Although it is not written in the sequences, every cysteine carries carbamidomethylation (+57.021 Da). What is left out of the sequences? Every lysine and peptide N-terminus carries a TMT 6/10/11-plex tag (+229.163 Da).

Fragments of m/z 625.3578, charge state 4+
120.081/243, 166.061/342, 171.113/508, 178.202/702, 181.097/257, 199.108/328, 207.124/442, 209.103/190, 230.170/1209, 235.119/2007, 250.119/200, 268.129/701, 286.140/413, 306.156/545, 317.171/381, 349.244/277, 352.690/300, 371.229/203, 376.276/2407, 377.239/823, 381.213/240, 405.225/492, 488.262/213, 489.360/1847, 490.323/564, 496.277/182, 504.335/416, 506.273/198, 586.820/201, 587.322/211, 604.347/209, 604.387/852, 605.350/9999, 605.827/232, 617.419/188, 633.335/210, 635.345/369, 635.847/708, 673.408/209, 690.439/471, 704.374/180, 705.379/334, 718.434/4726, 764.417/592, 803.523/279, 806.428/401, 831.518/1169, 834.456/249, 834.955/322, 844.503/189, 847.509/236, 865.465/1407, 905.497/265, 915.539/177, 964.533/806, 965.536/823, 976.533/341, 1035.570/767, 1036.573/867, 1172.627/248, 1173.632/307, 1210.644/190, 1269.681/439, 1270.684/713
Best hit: FIDLLPTSLPHAVTCDIK
Reliability: near certain
Modified residues: only the fixed ones
Chemical formula: C109[13C]8H190N24[15N]2O31S
Monoisotopic mass: 2497.4020 Da
Mass error: +0.0 ppm
Explained intensity: 84%
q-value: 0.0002
Protein match: Cytochrome P450 2C29 (Cyp2c29, Q64458)
Location: 358-375
Organism: Mus musculus
Observed mass: 2497.402 Da
Stretches of unproven order: P6-L9
Fragment annotation:
  120.081 immonium F
  171.113 internal AV
  181.097 internal PT-H2O
  199.108 internal PT
  207.124 internal PH-CO
  209.103 internal HA
  230.170 tag ion
  235.119 internal PH
  268.129 internal PTS-H2O
  286.140 internal PTS
  306.156 internal PHA
  349.244 a1
  376.276 y1
  377.239 b1
  405.225 internal PHAV
  489.360 y2
  490.323 b2
  496.277 internal PTSLP
  506.273 internal PHAVT
  586.820 y8++
  587.322 y8++ iso1
  604.387 y3
  605.350 b3
  633.335 internal PTSLPH
  635.345 y9++
  690.439 a4
  718.434 b4
  764.417 y4
  803.523 a5
  831.518 b5
  834.456 y13++
  834.955 y13++ iso1
  865.465 y5
  964.533 y6
  965.536 y6 iso1
  1035.570 y7
  1036.573 y7 iso1
  1172.627 y8
  1173.632 y8 iso1
  1269.681 y9

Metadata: This one is from Mus musculus. Conditions of this sample: run type: fraction series; material: liver; genotype: Hlcs floxed; time: 24 h fasted; tmt mix: eGFP-injected control and iCre-injected Hlcs liver knockout; fraction: 12. Digestion of the proteins employed trypsin. MS2 spectra: HCD, acquired on Orbitrap Fusion Lumos.